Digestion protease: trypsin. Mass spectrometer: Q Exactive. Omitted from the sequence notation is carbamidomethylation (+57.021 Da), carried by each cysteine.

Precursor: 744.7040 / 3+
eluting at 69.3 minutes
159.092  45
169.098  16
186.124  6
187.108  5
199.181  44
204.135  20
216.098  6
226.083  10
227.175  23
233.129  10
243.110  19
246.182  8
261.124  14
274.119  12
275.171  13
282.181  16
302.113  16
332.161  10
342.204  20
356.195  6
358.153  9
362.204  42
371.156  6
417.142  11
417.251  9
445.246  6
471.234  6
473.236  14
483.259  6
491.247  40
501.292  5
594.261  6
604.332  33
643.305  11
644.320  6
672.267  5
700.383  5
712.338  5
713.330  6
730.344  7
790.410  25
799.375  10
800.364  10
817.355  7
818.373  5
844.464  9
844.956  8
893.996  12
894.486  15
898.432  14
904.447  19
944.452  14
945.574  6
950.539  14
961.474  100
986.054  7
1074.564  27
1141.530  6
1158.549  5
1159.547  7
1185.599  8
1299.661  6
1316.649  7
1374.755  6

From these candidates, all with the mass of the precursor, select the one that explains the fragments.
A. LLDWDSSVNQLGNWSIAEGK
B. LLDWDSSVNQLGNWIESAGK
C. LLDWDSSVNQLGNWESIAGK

Selected: B, LLDWDSSVNQLGNWIESAGK. For the b and y ions, the match counts are 12 for A, 15 for B and 13 for C.

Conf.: 99%
Identified fragments:
159.092	imm W
186.124	y2-H2O
187.108	y2-NH3
199.181	a2
204.135	y2
216.098	SAG internal
227.175	b2
243.110	NQ internal
274.119	DW-CO internal
275.171	y3
302.113	DW internal
342.204	b3
356.195	NQL internal
358.153	GNW internal
362.204	y4
417.142	DWD internal
471.234	LGNW internal
473.236	y5-H2O
491.247	y5
604.332	y6
643.305	b5
712.338	b6-H2O
730.344	b6
790.410	y7
898.432	b8-H2O
904.447	y8
944.452	y9-NH3
961.474	y9
1074.564	y10
1158.549	b10
1159.547	b10 13C
1185.599	y11-NH3
1316.649	y12